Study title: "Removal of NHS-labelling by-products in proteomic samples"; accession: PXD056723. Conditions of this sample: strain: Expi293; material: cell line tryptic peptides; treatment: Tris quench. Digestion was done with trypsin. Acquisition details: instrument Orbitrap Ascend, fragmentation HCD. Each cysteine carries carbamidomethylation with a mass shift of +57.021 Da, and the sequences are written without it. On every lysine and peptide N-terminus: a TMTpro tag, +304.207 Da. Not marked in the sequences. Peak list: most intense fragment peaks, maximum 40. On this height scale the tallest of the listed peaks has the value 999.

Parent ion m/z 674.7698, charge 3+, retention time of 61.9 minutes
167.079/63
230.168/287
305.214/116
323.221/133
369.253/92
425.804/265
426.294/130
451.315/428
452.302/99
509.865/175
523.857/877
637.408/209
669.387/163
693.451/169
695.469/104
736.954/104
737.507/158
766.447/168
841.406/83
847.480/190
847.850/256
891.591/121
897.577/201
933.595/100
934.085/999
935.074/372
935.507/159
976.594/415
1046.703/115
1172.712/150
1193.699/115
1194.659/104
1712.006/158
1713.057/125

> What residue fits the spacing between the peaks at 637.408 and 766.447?
The spacing comes out at 129.039. That corresponds to glutamate (E), residue mass 129.043.

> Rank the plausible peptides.
KLPVPLESVK - 99%

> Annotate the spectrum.
305.214: tag ion, 369.253: b1++, 425.804: b2++, 451.315: y1, 523.857: b4++, 637.408: y3, 693.451: b7++, 736.954: b8++, 737.507: b1, 766.447: y4, 976.594: y6, 1046.703: b4, 1172.712: y8

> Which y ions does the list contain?
y1, y3, y4, y6 and y8.

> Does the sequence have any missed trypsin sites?
n = 1; after K1.